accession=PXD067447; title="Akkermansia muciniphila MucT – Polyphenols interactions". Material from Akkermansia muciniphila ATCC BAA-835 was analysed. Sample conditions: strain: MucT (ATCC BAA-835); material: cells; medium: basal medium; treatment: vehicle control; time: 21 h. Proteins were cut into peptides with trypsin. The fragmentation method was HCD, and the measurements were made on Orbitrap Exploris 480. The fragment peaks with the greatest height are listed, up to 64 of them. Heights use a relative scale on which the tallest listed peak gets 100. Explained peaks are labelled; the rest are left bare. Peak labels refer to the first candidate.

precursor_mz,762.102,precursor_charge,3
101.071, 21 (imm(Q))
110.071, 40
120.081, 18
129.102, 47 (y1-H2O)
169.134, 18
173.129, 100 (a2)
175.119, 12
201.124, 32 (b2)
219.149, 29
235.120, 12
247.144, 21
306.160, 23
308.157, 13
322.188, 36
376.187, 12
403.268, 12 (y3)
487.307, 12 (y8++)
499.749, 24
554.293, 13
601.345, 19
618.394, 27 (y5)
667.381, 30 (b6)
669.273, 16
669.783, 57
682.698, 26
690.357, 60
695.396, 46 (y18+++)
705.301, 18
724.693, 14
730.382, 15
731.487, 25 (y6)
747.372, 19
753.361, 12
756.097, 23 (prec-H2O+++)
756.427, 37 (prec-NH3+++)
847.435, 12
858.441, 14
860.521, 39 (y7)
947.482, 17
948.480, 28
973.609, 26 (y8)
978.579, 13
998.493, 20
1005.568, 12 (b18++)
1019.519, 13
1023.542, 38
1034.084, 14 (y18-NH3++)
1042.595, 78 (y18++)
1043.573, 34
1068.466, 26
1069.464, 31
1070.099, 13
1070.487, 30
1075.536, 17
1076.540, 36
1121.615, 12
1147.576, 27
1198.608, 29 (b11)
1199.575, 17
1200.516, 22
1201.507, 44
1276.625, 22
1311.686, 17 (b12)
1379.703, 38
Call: TVPVRNLSSDELLELSKKQK, probable, 90%
Chemical formula: C99H174N28O33; Theoretical neutral mass: 2283.2798 Da; Backbone bonds with an ion: 9 of 19; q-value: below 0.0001; Observed mass: 2283.284 Da
Probable co-eluting peptide: QTSIGTPVTIQKTPLPVPEAQKIPPAQQQESGGRKP, 5+, precursor 762.22. Ions: y6 at 601.345; y7 at 730.382; y8 at 858.441; y13 at 1379.703